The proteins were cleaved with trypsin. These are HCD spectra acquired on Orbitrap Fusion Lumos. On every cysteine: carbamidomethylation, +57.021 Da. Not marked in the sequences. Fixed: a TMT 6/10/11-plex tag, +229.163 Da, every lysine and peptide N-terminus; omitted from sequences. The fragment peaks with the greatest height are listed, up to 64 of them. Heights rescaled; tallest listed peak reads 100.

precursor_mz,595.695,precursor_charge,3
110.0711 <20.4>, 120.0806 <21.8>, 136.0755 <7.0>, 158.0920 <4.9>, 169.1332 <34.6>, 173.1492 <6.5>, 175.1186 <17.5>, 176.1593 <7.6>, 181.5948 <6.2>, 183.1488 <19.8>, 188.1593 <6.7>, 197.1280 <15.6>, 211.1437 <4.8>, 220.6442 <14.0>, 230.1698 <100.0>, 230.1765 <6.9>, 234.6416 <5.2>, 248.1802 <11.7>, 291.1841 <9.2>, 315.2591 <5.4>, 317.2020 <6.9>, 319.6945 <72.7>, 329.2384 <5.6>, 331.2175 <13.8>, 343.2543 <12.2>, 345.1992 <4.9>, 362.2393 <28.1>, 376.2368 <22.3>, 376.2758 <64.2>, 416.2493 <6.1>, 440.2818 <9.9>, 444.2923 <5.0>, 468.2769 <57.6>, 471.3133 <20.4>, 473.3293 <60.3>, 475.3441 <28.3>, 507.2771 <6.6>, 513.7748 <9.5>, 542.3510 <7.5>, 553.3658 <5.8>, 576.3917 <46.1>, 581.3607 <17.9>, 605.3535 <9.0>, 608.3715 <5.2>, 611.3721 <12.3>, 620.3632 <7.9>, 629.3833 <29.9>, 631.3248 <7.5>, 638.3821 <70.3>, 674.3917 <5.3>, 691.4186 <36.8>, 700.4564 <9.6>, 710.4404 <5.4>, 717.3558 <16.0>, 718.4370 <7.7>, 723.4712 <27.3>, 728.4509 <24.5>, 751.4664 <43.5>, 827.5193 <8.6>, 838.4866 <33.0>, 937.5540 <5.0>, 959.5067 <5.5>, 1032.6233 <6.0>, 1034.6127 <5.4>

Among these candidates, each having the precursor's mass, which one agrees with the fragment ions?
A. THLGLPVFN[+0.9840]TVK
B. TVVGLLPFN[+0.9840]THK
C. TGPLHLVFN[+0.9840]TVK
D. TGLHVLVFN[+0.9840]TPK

A, sequence THLGLPVFN[+0.9840]TVK. The counts of b and y ions that match are 16 for A, 2 for B, 8 for C and 7 for D.

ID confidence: almost certain
Assignments: 376.28 -> y1 | 475.34 -> y2 | 576.39 -> y3 | 691.42 -> y4 | 838.49 -> y5 | 937.55 -> y6 | 1034.61 -> y7 | 331.22 -> b1 | 468.28 -> b2 | 234.64 -> b2 2+ | 581.36 -> b3 | 291.18 -> b3 2+ | 638.38 -> b4 | 319.69 -> b4 2+ | 751.47 -> b5 | 376.24 -> b5 2+ | 674.39 -> y4-NH3 | 440.28 -> a2 | 553.37 -> a3 | 723.47 -> a5 | 169.13 -> internal PV-CO | 183.15 -> internal LP-CO | 197.13 -> internal PV | 211.14 -> internal LP | 110.07 -> imm H | 120.08 -> imm F | 230.17 -> tag ion